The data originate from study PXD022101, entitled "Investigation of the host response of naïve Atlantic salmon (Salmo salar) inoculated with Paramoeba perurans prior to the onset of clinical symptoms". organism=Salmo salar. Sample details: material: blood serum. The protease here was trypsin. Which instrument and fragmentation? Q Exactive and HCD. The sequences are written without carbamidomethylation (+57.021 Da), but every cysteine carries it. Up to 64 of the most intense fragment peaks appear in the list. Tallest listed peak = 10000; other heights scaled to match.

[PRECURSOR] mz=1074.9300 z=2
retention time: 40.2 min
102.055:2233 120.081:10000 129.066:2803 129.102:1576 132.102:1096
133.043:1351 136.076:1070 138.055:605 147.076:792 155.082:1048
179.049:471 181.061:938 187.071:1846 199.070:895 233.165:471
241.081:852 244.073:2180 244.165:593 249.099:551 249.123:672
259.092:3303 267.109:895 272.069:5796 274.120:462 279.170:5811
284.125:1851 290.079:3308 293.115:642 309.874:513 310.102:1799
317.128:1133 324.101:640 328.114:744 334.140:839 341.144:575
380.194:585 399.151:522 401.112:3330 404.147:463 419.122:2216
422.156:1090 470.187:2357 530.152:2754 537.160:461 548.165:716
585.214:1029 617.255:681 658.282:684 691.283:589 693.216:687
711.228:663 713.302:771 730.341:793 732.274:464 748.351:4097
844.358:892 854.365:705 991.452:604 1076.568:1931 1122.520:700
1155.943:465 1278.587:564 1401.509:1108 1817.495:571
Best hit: ECEEYCGVMKDPGEGEFL
Match confidence: confident
Elemental formula: C90H133N21O34S3
Precursor error: -1.5 ppm
Share of listed intensity explained: 71%
Backbone bonds with an ion: 8 of 17
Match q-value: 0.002
Neutral mass: 2147.845 Da
Peptide ends: one end was not made by the enzyme
Order not fixed by the main ion series: E1-C2, C6-V8, M9-D11, P12-E16
Peak annotations: 132.102 = y1; 279.170 = y2; 748.351 = y7; 1122.520 = y10; 290.079 = b2; 419.122 = b3; 548.165 = b4; 711.228 = b5; 1401.509 = b11; 730.341 = y7-H2O; 272.069 = b2-H2O; 401.112 = b3-H2O; 530.152 = b4-H2O; 693.216 = b5-H2O; 102.055 = a1; 155.082 = internal-PG; 187.071 = internal-GE; 241.081 = internal-EE-H2O; 259.092 = internal-EE; 284.125 = internal-PGE; 293.115 = internal-EY; 317.128 = internal-CGV; 324.101 = internal-YC; 334.140 = internal-GEF; 341.144 = internal-PGEG; 399.151 = internal-DPGE; 404.147 = internal-EEY-H2O; 422.156 = internal-EEY; 470.187 = internal-PGEGE; 617.255 = internal-PGEGEF; 120.081 = imm F; 133.043 = imm C(cam); 136.076 = imm Y